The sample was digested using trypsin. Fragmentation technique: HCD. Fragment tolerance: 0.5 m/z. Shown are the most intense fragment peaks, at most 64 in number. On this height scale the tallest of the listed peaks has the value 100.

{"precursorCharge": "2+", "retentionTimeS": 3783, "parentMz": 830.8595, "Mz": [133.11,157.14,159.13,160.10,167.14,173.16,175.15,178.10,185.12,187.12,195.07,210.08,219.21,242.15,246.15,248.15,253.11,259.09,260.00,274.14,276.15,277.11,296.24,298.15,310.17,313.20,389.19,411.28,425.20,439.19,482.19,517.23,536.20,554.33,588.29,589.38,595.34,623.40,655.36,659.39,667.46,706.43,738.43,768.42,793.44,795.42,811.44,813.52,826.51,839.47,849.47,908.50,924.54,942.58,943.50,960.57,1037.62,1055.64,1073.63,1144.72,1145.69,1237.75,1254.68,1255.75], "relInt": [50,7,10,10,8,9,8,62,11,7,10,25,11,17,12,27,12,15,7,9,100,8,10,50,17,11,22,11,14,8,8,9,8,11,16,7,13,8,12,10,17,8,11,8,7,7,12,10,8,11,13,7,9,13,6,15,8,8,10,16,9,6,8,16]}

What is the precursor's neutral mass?
Mass (neutral) 1659.704 Da, computed as (m/z − 1.00728) × 2.

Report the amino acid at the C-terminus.
Leucine or isoleucine, symbol L/I.

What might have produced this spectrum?
DC(+57.02)LQALEDGHDTSSI
Est. probability: 0.99

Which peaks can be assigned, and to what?
y2 at 219.21, a2 at 248.15, b2 at 276.15, b3 at 389.19, b4 at 517.23, b5 at 588.29, b5 isotope at 589.38, y6 at 659.39, y9 at 960.57, y10-H2O at 1055.64, y10 at 1073.63, y11 at 1144.72, y11 isotope at 1145.69, b11-NH3 at 1237.75, y12-H2O or b11 at 1254.68

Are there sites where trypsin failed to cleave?
None were missed.

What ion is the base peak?
The identity of the m/z 276.15 peak is b2: the first 2 residues (DC), charge 1+.